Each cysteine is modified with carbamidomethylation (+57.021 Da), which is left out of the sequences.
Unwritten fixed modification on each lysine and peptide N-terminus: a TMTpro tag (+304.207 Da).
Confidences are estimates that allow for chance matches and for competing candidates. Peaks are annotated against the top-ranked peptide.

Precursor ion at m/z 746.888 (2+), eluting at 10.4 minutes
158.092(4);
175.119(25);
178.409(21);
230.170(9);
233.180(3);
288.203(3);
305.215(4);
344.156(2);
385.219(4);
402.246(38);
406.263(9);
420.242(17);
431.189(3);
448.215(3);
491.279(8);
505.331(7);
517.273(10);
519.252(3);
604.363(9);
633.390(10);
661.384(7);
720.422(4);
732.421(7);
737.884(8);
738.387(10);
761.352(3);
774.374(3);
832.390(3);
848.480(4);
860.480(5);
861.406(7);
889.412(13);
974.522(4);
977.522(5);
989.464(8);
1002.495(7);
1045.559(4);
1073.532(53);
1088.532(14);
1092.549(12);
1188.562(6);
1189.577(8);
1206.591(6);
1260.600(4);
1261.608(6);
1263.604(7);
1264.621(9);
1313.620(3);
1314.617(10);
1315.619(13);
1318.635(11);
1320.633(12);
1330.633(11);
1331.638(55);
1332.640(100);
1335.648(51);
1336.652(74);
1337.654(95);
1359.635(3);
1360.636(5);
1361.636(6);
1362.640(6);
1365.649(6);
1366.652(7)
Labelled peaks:
* 175.119 = y1 +R
* 448.215 = y4 +SGE
* 519.252 = y5 +A
* 761.352 = y7 +QN
* 832.390 = y8 +A
* 889.412 = y9 +G
* 1002.495 = y10 +L
* 1073.532 = y11 +A
* 420.242 = b1 +D
* 491.279 = b2 +A
* 604.363 = b3 +L
* 661.384 = b4 +G
* 732.421 = b5 +A
* 860.480 = b6 +Q
* 974.522 = b7 +N
* 1045.559 = b8 +A
* 158.092 = y1-NH3
* 344.156 = y3-NH3
* 431.189 = y4-NH3
* 633.390 = a4
* 737.884 = prec-H2O^2
* 305.215 = tag ion
* 738.387 = prec-H2O^2 13C
Putative peptide: DALGAQNASGER
Certainty: 99%
Also possible: none found
Elemental formula: C54[13C]7H102N18[15N]2O23 | Theoretical neutral mass: 1491.7602 Da | Backbone bonds with an ion: 9 of 11 | Protein: Asparaginyl-tRNA synthetase (NARS2, Q96I59) | Position in protein: 32-43 | Protein's organism: Homo sapiens | Measured neutral mass: 1491.761 Da | Order taken from the database: S9-E11

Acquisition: Sample species: Homo sapiens. Sample details: strain: HCT116; material: cell lysate; extract: soluble fraction after 48-58 °C heat gradient; multiplexed treatments: water control, O-acetyl-ADP-ribose, ADP-ribose, nicotinamide, NAD, AMP (1 mM each). Proteolysis was carried out with trypsin. The peptide ions were fragmented by HCD; the mass spectrometer was Orbitrap Fusion Lumos.